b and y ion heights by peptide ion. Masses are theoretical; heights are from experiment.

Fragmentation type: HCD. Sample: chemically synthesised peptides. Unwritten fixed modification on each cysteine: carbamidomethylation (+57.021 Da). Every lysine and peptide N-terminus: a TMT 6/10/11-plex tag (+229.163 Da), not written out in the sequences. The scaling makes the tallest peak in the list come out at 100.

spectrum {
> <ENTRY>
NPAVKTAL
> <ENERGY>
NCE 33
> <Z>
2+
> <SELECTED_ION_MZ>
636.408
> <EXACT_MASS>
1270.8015
                 mz  Relative intensity                 ion
===========================================================
            344.213                 100                  b1
            928.603                  78                  y7
            570.861                  52               b7 2+
            535.342                  30               b6 2+
            661.445                  21                  y4
            484.818                  19               b5 2+
            611.371                  15                  b4
            760.513                  10                  y5
            512.303                   9                  b3
            464.805                   6               y7 2+
            831.550                   4                  y6
            441.266                   3                  b2
}

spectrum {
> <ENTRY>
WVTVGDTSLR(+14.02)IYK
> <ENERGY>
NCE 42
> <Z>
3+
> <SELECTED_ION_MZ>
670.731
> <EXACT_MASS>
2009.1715
                 mz  Relative intensity                 ion
===========================================================
            416.250                 100                  b1
            539.339                  80                  y2
            562.355                  80               y7 2+
            376.276                  59                  y1
            652.423                  57                  y3
            515.318                  46                  b2
            616.366                  46                  b3
            887.482                  41                  b6
            797.972                  29              y12 2+
            715.434                  23                  b4
            748.438                  22              y11 2+
           1295.752                  14                  y9
           1495.868                  12                 y11
            772.456                  11                  b5
           1075.562                  11                  b8
            648.380                  10               y9 2+
            697.914                  10              y10 2+
            988.530                   8                  b7
           1394.820                   8                 y10
           1123.704                   7                  y7
            679.885                   5              b10 2+
           1238.731                   5                  y8
            511.832                   4               y6 2+
            411.774                   3               y4 2+
}

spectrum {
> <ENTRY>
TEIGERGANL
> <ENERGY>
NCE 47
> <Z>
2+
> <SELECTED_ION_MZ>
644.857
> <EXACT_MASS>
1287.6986
                 mz  Relative intensity                 ion
===========================================================
            460.260                 100                  b2
            331.218                  42                  b1
            573.345                  34                  b3
            630.366                  33                  b4
            759.409                  25                  b5
            716.369                  18                  y7
            530.305                  17                  y5
            829.453                  14                  y8
            458.258                  12               b6 2+
            246.145                  11                  y2
            132.102                   6                  y1
            958.495                   6                  y9
            486.769                   4               b7 2+
            522.288                   4               b8 2+
            579.309                   4               b9 2+
            317.182                   2                  y3
            374.203                   2                  y4
            659.347                   2                  y6
}

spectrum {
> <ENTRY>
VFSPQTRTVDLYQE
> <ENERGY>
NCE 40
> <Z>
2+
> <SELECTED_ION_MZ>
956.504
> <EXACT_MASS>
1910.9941
                 mz  Relative intensity                 ion
===========================================================
            329.239                 100                  b1
            680.875                  87              b10 2+
            563.339                  70                  b3
            476.307                  53                  b2
            788.450                  36                  b5
           1349.670                  20                 y11
            889.498                  15                  b6
           1583.770                  15                 y13
           1360.742                  14                 b10
           1436.702                  11                 y12
            523.303                  10               b7 2+
            623.361                   9               b9 2+
            276.119                   7                  y2
            737.417                   7              b11 2+
            573.827                   5               b8 2+
            818.948                   5              b12 2+
           1124.558                   5                  y9
           1023.511                   4                  y8
            148.060                   3                  y1
            882.978                   3              b13 2+
            439.182                   2                  y3
           1252.617                   2                 y10
}

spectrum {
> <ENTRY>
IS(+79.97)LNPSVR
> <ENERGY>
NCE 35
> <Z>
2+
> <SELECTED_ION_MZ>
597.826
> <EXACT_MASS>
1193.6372
                 mz  Relative intensity                 ion
===========================================================
            175.119                 100                  y1
            458.272                  80                  y4
            343.254                  46                  b1
            685.399                  42                  y6
            737.380                  40                  b4
            572.315                  19                  y5
            510.253                  10                  b2
            274.187                   9                  y2
            852.398                   5                  y7
            361.219                   2                  y3
            623.337                   2                  b3
}

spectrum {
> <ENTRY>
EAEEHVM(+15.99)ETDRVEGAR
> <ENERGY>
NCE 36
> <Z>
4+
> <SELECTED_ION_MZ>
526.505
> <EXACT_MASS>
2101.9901
                 mz  Relative intensity                 ion
===========================================================
            688.335                 100                  b4
            413.201                  78               b5 2+
            559.292                  61                  b3
            344.198                  34               y6 2+
            590.275                  33              y10 2+
            639.809                  29              y11 2+
            531.289                  18                  y5
            452.236                  17               y8 2+
            516.757                  17               y9 2+
            303.178                  14                  y3
            825.394                  14                  b5
            462.735                  13               b6 2+
            175.119                  12                  y1
            430.250                  12                  b2
            432.220                  10                  y4
            472.561                  10              y12 3+
            359.213                   7                  b1
            536.253                   6               b7 2+
            401.712                   5               y7 2+
            515.576                   5              y13 3+
            708.811                   5              b10 2+
            582.269                   4              y15 3+
            708.338                   4              y12 2+
            524.910                   2              b11 3+
            600.774                   2               b8 2+
            619.954                   2              b14 3+
            426.875                   1              y11 3+
            643.633                   1              b15 3+
            651.298                   1               b9 2+
            772.860                   1              y13 2+
}

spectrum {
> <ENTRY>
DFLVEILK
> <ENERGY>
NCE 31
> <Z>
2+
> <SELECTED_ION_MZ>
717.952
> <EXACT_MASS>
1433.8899
                 mz  Relative intensity                 ion
===========================================================
            605.350                 100                  b3
            345.197                  94                  b1
            376.276                  86                  y1
            731.486                  84                  y4
            489.360                  75                  y2
            833.461                  66                  b5
            830.555                  61                  y5
            704.418                  59                  b4
            602.444                  57                  y3
            946.545                  49                  b6
            492.266                  46                  b2
           1059.629                  43                  b7
           1090.707                  39                  y7
            943.639                  16                  y6
}

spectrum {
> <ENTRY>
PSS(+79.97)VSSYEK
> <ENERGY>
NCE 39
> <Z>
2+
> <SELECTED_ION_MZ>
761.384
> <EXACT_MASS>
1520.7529
                 mz  Relative intensity                 ion
===========================================================
            376.276                 100                  y1
            842.446                  48                  y5
            755.414                  28                  y4
            414.255                  27                  b2
            668.382                  26                  y3
            505.318                  23                  y2
            941.514                  21                  y6
            327.223                   6                  b1
}

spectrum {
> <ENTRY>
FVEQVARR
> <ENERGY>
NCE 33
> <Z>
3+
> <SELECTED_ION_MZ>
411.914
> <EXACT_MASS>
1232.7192
                 mz  Relative intensity                 ion
===========================================================
            476.307                 100                  b2
            605.350                  94                  b3
            377.239                  93                  b1
            175.119                  84                  y1
            315.196                  47               y5 2+
            733.408                  39                  b4
            429.251                  23               y7 2+
            530.311                  22               b7 2+
            402.257                  20                  y3
            501.326                  13                  y4
            251.166                   9               y4 2+
            379.717                   9               y6 2+
            832.477                   7                  b5
            903.514                   6                  b6
            758.427                   5                  y6
            331.220                   4                  y2
            629.384                   4                  y5
            166.114                   2               y2 2+
            201.632                   2               y3 2+
            857.495                   2                  y7
}

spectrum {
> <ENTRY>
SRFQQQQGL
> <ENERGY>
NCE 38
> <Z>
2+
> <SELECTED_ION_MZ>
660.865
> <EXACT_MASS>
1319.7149
                 mz  Relative intensity                 ion
===========================================================
            566.807                 100               b7 2+
            502.777                  72               b6 2+
            595.317                  54               b8 2+
            438.748                  34               b5 2+
            189.123                  22                  y2
            374.719                  20               b4 2+
            132.102                  18                  y1
           1004.527                  16                  y8
            748.430                  14                  b4
            876.489                  13                  b5
            473.303                  11                  b2
            620.372                  11                  b3
            317.182                  10                  y3
            445.241                   3                  y4
           1132.606                   2                  b7
           1189.628                   1                  b8
}

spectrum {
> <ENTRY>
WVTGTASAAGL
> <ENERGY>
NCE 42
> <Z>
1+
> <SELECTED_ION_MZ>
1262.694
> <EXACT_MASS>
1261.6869
                 mz  Relative intensity                 ion
===========================================================
            416.250                 100                  b1
            515.318                  31                  b2
            616.366                  16                  b3
            673.387                  16                  b4
            774.435                  15                  b5
            845.472                   6                  b6
            932.504                   6                  b7
            189.123                   1                  y2
}

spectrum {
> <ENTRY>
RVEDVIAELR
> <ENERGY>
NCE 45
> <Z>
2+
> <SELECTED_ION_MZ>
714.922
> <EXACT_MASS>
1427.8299
                 mz  Relative intensity                 ion
===========================================================
            175.119                 100                  y1
            288.203                  90                  y2
            729.409                  75                  b4
            700.435                  35                  y6
            828.478                  25                  b5
            414.742                  20               b5 2+
            386.271                  19                  b1
            471.285                  18               b6 2+
            614.382                  15                  b3
            506.803                  12               b7 2+
           1043.573                  12                  y9
           1141.641                  12                  b8
            941.562                  11                  b6
           1012.599                  10                  b7
            815.462                   9                  y7
            601.367                   6                  y5
            944.505                   6                  y8
           1254.725                   6                  b9
            488.283                   5                  y4
            417.246                   3                  y3
            571.324                   3               b8 2+
            485.340                   2                  b2
}